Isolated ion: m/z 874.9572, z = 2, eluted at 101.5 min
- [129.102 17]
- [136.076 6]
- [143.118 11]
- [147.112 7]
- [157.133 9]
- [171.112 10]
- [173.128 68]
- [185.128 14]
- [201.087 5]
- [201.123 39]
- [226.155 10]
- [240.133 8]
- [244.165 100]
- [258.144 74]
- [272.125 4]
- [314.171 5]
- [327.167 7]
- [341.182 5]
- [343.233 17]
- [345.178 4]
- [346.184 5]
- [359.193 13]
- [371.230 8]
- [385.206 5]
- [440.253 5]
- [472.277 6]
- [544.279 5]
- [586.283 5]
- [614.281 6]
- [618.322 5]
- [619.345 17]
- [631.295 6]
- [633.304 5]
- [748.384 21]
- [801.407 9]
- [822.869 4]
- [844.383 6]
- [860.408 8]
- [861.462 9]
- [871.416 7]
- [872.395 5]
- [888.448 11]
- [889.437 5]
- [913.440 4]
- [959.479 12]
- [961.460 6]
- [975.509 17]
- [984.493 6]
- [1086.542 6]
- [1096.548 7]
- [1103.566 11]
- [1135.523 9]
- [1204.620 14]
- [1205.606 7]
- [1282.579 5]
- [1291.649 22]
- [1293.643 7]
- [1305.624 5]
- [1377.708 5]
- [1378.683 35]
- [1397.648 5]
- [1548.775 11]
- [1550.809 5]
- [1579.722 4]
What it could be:
- TVGLSSTQNIEFLDPK	0.99
Formula: C77H125N19O27 | Theoretical neutral mass: 1747.8992 Da | Precursor error: +0.4 ppm | Share of listed intensity explained: 74% | Protein: YbbR-like domain-containing protein (BATR1942_19535, A0ABN3ZH51) | Protein positions: 333-348 | Organism: Bacillus atrophaeus | Observed mass: 1747.900 Da
Peak annotations: y1 at 147.112 | y2 at 244.165 | y3 at 359.193 | y4 at 472.277 | y5 at 619.345 | y6 at 748.384 | y7 at 861.462 | y8 at 975.509 | y9 at 1103.566 | y10 at 1204.620 | y11 at 1291.649 | y12 at 1378.683 | y14 at 1548.775 | b2 at 201.123 | b3 at 258.144 | b4 at 371.230 | b9 at 888.448 | y1-H2O at 129.102 | y2-H2O at 226.155 | y3-H2O at 341.182 | y9-NH3 at 1086.542 | b3-H2O at 240.133 | b5-H2O at 440.253 | b9-NH3 at 871.416 | b10-NH3 at 984.493 | a2 at 173.128 | a4 at 343.233 | GL-CO internal at 143.118 | GL internal at 171.112 | GLSS internal at 345.178

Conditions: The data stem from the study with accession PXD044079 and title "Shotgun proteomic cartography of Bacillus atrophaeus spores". The biological material was derived from Bacillus atrophaeus ATCC 9372. Proteins were proteolysed with trypsin. The instrument in this experiment was Q Exactive HF.